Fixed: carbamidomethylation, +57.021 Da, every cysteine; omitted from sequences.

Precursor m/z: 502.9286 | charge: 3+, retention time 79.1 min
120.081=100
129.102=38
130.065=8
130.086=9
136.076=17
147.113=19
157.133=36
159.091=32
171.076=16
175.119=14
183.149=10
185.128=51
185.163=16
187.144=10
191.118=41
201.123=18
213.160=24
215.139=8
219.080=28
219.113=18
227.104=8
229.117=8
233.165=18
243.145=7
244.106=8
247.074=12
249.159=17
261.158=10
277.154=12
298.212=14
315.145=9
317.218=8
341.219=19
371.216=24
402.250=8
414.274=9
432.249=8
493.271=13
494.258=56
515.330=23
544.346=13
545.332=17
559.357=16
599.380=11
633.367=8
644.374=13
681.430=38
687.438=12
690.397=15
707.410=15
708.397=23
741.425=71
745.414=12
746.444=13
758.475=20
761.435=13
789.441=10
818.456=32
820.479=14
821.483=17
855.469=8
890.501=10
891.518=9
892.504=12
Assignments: y1 at 175.119; y3 at 402.250; y4 at 515.330; y5 at 644.374; y6 at 741.425; y6(2+) at 371.216; y7 at 855.469; b2 at 219.113; a2 at 191.118; int. INI at 341.219; imm(F) at 120.081
Peptide candidates:
1. AFATNFNPEINIR (confidence 0.99)
PTMs: none
Chemical formula: C68H103N19O20
Precursor mass error: +0.9 ppm
Matched intensity: 27%
Bond coverage: 7 of 12
Measured neutral mass: 1505.764 Da
Probably mixed in: WGAMALLSR, charge 2, m/z 502.77; its peaks: b2 at 244.106; b3 at 315.145; y5 at 559.357; y6 at 690.397; y7 at 761.435; y8 at 818.456

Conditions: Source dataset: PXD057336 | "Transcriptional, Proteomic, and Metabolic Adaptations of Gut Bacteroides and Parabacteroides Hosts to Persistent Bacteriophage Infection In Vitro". The proteins were cleaved with trypsin. Mass spectrometer Orbitrap Exploris 480, fragmentation HCD.